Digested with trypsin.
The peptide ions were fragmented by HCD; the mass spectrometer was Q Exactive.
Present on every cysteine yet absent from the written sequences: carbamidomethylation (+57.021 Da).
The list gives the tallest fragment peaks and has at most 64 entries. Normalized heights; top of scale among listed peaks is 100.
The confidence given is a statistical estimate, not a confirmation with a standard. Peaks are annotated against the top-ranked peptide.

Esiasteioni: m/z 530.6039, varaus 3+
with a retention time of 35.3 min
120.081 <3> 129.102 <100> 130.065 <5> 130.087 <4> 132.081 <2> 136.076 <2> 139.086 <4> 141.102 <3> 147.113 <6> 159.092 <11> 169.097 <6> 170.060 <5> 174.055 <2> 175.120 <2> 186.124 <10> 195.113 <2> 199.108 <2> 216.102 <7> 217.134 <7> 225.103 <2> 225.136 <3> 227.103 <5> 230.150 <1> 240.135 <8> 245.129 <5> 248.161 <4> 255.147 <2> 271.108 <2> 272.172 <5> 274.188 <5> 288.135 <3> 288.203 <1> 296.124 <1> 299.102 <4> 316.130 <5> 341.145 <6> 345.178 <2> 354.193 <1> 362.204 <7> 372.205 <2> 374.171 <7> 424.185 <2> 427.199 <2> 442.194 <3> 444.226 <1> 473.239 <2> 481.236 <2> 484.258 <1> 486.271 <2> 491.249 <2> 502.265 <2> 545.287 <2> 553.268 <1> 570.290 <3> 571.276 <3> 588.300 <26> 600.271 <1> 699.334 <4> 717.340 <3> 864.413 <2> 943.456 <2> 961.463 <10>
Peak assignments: 120.081 imm F | 129.102 y(1)-18 | 130.087 y(1)-17 | 147.113 y(1) | 159.092 imm W | 169.097 b(2)-17 | 186.124 b(2) | 230.150 y(2)-18 | 248.161 y(2) | 341.145 int(PEN) | 345.178 y(3)-17 | 354.193 b(3)-18 | 362.204 y(3) | 372.205 b(3) | 374.171 int(PFE) | 442.194 int(PENT) | 444.226 int(KWE) | 473.239 y(4)-18 | 481.236 y(8)^2 | 491.249 y(4) | 502.265 int(EKPF) | 545.287 y(9)^2 | 570.290 y(5)-18 | 571.276 y(5)-17 | 588.300 y(5) | 600.271 int(PFEPE) | 699.334 y(6)-18 | 717.340 y(6) | 864.413 y(7) | 943.456 y(8)-18 | 961.463 y(8)
Peptide matches:
#1 GKWEKPFEPENTK	almost certain
Molecular formula: C73H108N18O22 | Calculated mass: 1588.7886 Da | Mass error: +0.8 ppm | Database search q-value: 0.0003 | Neutral mass: 1588.790 Da | Residues the ladder does not order: G1-K2